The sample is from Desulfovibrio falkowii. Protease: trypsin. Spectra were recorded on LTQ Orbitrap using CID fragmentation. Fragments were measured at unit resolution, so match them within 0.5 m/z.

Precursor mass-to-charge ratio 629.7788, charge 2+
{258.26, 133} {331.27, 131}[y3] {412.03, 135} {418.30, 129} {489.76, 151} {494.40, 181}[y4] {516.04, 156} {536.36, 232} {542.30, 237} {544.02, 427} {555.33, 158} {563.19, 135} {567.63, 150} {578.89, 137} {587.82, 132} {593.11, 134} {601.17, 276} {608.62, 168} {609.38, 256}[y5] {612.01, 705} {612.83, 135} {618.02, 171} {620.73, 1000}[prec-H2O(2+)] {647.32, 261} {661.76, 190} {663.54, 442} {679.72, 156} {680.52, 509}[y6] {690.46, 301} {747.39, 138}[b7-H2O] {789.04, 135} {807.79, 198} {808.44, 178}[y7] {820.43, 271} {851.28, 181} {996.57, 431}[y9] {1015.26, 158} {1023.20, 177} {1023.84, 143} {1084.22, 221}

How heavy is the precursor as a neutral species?
Mass (neutral) 1257.543 Da, computed as (m/z − 1.00728) × 2.

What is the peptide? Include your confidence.
MMTSQADYVGR
Probability: 99%
Other possibilities: -

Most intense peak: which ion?
What appears at m/z 620.73 is prec-H2O(2+), namely the whole peptide after loss of water.

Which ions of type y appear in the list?
y3, y4, y5, y6, y7 and y9.